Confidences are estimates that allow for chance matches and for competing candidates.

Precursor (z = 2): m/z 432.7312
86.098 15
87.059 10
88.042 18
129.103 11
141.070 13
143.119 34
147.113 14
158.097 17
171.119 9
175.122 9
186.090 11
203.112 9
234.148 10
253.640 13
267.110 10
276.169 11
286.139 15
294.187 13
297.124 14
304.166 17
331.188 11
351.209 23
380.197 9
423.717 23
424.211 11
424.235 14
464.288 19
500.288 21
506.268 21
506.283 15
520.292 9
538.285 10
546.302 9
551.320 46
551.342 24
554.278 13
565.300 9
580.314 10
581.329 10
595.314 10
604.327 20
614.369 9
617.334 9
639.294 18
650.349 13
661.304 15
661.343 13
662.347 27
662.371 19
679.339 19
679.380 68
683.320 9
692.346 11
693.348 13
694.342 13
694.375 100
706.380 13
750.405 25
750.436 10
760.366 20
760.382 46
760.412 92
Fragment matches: 147.11 y1; 464.29 y4; 551.32 y5; 679.38 y6; 186.09 b2; 129.10 y1-H2O; 276.17 y2-H2O; 662.35 y6-NH3; 331.19 y6-H2O++; 297.12 b3-NH3; 86.10 imm. L/I
Best candidate: NAQSLGFK - firm
PTMs: none
Calculated monoisotopic mass: 863.4501 Da
Precursor error: -2.6 ppm
Matched intensity: 21%
Bond coverage: 4 of 7
Protein: Protein diaphanous homolog 2 (DIAPH2, O60879)
Taxon: Homo sapiens
Neutral mass: 863.448 Da

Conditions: The analysed material came from Homo sapiens. The peptides come from proteins digested with trypsin. Analysis was carried out on TripleTOF 5600.